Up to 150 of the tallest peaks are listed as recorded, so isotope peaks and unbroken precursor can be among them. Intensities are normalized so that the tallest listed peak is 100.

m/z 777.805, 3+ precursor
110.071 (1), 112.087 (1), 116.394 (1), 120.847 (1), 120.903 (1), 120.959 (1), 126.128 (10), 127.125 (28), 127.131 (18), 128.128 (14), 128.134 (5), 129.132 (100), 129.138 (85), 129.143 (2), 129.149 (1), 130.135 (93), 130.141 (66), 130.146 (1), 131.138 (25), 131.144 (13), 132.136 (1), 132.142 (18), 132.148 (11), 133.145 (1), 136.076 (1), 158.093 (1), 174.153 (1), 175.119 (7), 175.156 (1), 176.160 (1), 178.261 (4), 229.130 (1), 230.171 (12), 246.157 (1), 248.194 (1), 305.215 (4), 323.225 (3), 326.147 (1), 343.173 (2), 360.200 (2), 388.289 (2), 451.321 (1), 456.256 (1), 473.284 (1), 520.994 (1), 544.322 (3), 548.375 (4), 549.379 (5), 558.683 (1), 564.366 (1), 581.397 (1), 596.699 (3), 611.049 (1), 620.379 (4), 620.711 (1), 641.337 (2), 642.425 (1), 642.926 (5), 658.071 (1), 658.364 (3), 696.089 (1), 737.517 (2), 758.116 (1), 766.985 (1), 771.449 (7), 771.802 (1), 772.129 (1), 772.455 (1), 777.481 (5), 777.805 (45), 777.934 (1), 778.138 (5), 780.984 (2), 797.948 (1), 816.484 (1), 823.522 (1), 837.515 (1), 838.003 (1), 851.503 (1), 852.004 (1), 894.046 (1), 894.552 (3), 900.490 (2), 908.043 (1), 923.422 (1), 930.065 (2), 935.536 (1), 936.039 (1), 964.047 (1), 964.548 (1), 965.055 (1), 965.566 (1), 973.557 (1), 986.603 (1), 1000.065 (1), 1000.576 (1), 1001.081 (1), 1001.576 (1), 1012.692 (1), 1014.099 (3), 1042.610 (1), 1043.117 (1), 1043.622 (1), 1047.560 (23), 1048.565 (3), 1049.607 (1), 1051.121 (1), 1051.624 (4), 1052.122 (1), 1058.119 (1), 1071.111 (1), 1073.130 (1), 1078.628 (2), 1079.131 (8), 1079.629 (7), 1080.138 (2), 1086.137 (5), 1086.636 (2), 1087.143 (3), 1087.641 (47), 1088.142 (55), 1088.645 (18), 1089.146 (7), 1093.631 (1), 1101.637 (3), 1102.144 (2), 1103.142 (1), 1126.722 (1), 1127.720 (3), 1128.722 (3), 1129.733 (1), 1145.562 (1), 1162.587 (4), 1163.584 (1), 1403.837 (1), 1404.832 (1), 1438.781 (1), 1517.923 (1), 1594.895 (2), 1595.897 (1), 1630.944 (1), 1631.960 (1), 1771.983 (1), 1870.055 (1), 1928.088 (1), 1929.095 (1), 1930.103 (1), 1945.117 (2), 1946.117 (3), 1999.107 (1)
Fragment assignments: y1 +R 175.119 | y2 +A 246.157 | y3 +N 360.200 | y4 +L 473.284 | y5 +A 544.322 | y6 +N 658.364 | y7 +L 771.449 | y8 +E 900.490 | y9 +F 1047.560 | y10 +D 1162.587 | y11 +K(+304.21) 1594.895 | y11++ 797.948 | b1 +(+304.21)-K(+304.21) 737.517 | b3++ +K(+304.21)D 642.926 | b5++ +FE 780.984 | b7++ +LN 894.552 | b8++ +A 930.065 | b9++ +L 986.603 | y1-NH3 158.093 | y2-NH3 229.130 | y3-NH3 343.173 | y4-NH3 456.256 | y6-NH3 641.337 | y10-NH3 1145.562 | prec-H2O+++ 771.802 | prec+++ 777.805 | imm(R-NH3) 112.087 | whole tag 305.215 | reporter 126.128 | reporter 127.125 | reporter 127.131 | reporter 128.128 | reporter 128.134 | reporter 129.132 | reporter 129.138 | reporter 129.143 | reporter 130.135 | reporter 130.141 | reporter 130.146 | reporter 131.138 | reporter 131.144 | reporter 132.136 | reporter 132.142 | reporter 132.148 | reporter 133.145 | y7 iso1 772.455 | prec+++ iso1 778.138 | y9 iso1 1048.565 | y10 iso1 1163.584 | y11 iso1 1595.897
Suggested sequence: (+304.21)-K(+304.21)K(+304.21)DFELNALNAR (prob. 0.99)
Monoisotopic mass: 2330.3892 Da; Explained intensity: 69%; Bonds covered: 11 of 11; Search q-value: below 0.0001; Neutral mass: 2330.393 Da

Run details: Source species: Mus musculus. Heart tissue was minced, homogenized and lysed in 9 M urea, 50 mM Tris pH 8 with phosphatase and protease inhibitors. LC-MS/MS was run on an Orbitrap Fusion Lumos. The sample: material: heart. The digest was prepared with trypsin. Spectra were acquired by HCD fragmentation; the instrument was Orbitrap Fusion Lumos.